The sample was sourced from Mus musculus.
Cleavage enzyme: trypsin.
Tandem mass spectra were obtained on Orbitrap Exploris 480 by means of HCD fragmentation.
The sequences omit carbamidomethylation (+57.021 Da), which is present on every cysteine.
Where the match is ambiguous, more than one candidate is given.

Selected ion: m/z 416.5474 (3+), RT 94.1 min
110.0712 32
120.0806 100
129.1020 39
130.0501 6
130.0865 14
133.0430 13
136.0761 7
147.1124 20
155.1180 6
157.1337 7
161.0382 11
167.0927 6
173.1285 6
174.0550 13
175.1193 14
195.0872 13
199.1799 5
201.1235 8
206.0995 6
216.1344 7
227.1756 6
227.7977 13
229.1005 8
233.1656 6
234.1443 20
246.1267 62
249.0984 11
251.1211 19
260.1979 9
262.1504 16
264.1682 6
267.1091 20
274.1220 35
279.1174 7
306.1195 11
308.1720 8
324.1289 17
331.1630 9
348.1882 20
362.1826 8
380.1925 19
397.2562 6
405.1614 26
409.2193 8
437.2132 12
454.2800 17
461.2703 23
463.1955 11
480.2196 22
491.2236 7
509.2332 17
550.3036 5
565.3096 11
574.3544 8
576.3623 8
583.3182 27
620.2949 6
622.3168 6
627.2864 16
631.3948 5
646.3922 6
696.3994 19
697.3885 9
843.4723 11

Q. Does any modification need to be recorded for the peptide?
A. No, none.

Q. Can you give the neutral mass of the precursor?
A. The neutral mass is 1246.620 Da, from (m/z − 1.00728) × 3.

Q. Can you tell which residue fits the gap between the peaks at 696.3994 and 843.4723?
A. The observed gap, 147.0729, agrees with the residue mass of phenylalanine (F), 147.0684.

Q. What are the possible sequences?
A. CIMFLEGHLK, probability 99%

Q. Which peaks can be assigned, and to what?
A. imm(F) 120.0806 | a2 246.1267 | y1-H2O 129.1020 | b2 274.1220 | imm(H) 110.0712 | y5 583.3182 | b3 405.1614 | y1 147.1124 | internal-MF-CO 251.1211 | y6 696.3994 | internal-EGH 324.1289 | y4 454.2800 | y1-NH3 130.0865 | a1 133.0430 | internal-GH 195.0872 | internal-LEGH 437.2132 | internal-EGH-H2O 306.1195 | y5-H2O 565.3096 | y7 843.4723 | y2 260.1979 | internal-GHL 308.1720 | internal-MF 279.1174 | y3 397.2562 | internal-GH-CO 167.0927